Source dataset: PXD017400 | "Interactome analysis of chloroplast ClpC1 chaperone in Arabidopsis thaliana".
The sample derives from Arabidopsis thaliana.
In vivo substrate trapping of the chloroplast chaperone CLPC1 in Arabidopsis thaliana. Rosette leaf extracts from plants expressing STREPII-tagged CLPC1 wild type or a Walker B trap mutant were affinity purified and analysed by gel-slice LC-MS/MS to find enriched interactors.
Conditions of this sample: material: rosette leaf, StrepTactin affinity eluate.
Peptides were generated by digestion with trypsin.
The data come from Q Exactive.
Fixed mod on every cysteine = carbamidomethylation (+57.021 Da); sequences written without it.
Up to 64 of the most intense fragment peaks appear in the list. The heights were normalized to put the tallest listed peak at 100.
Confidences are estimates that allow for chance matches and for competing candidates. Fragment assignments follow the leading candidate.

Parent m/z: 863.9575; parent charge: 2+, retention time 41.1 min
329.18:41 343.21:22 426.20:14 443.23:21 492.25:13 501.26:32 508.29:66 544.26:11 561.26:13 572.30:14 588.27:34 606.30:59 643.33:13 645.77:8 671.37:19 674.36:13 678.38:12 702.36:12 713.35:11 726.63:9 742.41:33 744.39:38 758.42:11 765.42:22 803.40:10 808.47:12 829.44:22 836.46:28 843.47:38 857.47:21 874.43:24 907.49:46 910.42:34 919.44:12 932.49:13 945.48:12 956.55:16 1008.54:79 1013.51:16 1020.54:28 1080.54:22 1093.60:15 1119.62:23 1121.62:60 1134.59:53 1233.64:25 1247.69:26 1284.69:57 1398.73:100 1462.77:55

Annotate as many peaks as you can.
| m/z | ion |
|---|---|
| 678.38 | y6 |
| 765.42 | y7 +S |
| 836.46 | y8 +A |
| 907.49 | y9 +A |
| 1008.54 | y10 +T |
| 1121.62 | y11 +L |
| 1284.69 | y12 +Y |
| 1398.73 | y13 +N |
| 329.18 | b3 +NTL |
| 606.30 | b5 +NY |
| 674.36 | b13++ |
| 1462.77 | b14 +D |
| 426.20 | b4-NH3 |
| 588.27 | b5-H2O |
| 702.36 | b6-NH3 |
| 803.40 | b7-NH3 |
| 874.43 | b8-NH3 |
| 945.48 | b9-NH3 |
| 492.25 | TLNY internal |

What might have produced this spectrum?
NTLNYLTAASAVKDVF, confident, 99%

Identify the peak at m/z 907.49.
You are looking at y9 at m/z 907.49, which corresponds to the last 9 residues (AASAVKDVF), charge 1+.

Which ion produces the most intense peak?
You are looking at y13 at m/z 1398.73, which corresponds to the last 13 residues (NYLTAASAVKDVF), charge 1+.

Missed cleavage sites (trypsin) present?
Yes, 1; the enzyme did not cut after K13.